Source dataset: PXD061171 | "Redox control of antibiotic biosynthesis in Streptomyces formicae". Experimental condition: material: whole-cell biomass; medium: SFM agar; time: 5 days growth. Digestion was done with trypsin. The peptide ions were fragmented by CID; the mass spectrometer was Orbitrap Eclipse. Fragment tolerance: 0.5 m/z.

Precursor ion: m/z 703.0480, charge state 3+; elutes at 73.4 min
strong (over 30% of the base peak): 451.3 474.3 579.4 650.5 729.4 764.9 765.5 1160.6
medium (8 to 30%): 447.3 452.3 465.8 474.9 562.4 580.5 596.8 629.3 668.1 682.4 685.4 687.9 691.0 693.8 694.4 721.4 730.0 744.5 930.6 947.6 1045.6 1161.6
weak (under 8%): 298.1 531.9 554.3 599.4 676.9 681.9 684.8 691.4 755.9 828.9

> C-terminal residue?
Lysine, i.e. K.

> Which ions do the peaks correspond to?
451.3 = y1, 579.4 = y2, 650.5 = y3, 721.4 = y4, 947.6 = y6, 474.3 = y6^2, 531.9 = y7^2, 682.4 = y9^2, 447.3 = b2, 744.5 = b5, 930.6 = b6, 1045.6 = b7, 1160.6 = b8, 629.3 = b9^2, 693.8 = b10^2, 729.4 = b11^2, 764.9 = b12^2, 828.9 = b13^2, 562.4 = y2-17, 684.8 = b10-18^2, 755.9 = b12-18^2, 452.3 = y1 iso1, 580.5 = y2 iso1, 1161.6 = b8 iso1

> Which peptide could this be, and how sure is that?
- [+304.2071]-AAPSLWDDPEAAQK[+304.2071]	secure

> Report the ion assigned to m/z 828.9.
m/z 828.9 is labelled b13^2, which refers to the first 13 residues (AAPSLWDDPEAAQ), charge 2+.

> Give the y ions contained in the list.
y1, y2, y3, y4, y6, y7 and y9.

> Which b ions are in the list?
b2, b5, b6, b7, b8, b9, b10, b11, b12 and b13.

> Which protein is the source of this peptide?
Peptide chain release factor 2 (prfB, A0ABY3WTM0), residues 41 to 54.